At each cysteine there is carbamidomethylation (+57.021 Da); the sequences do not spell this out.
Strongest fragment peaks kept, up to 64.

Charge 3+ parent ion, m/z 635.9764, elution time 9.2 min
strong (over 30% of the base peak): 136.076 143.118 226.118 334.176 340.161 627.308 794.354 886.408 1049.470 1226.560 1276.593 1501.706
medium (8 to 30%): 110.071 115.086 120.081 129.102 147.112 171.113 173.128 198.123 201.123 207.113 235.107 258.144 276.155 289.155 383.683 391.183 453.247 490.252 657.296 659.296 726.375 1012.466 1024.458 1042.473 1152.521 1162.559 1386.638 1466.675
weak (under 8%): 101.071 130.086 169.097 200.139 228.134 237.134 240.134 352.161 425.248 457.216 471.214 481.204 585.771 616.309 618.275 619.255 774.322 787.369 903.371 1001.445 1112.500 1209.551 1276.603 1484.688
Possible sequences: {"AVYAPQNIYCVHVDEK": "99%"}
Theoretical neutral mass: 1904.9091 Da
Precursor error: -0.9 ppm
Intensity explained: 69%
Backbone bonds with an ion: 13 of 15
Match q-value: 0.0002
Fragment ions: 101.071 [Imm-Q] | 110.071 [Imm-H] | 129.102 [y1-H2O] | 130.086 [y1-NH3] | 136.076 [Imm-Y] | 143.118 [a2] | 147.112 [y1] | 169.097 [int(AP)] | 171.113 [b2] | 198.123 [int(PQ-CO)] | 200.139 [int(NI-CO)] | 207.113 [int(YA-CO)] | 226.118 [int(PQ)] | 228.134 [int(NI)] | 235.107 [int(YA)] | 237.134 [int(VH)] | 258.144 [y2-H2O] | 276.155 [y2] | 334.176 [b3] | 340.161 [int(PQN)] | 352.161 [int(HVD)] | 391.183 [y3] | 453.247 [int(PQNI)] | 481.204 [int(HVDE)] | 490.252 [y4] | 616.309 [int(PQNIY)] | 627.308 [y5] | 726.375 [y6] | 886.408 [y7] | 1049.470 [y8] | 1162.559 [y9] | 1276.603 [y10] | 1386.638 [y11-H2O] | 1484.688 [y12-NH3] | 1501.706 [y12]

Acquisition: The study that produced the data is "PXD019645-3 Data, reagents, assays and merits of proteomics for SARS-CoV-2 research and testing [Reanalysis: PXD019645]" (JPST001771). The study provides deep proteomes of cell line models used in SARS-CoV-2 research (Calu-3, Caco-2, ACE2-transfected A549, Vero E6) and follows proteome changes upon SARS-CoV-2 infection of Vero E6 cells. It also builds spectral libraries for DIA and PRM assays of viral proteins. Recorded for this sample: material: cells. Peptides were generated by digestion with trypsin. Note that the instrument was Orbitrap Fusion Lumos.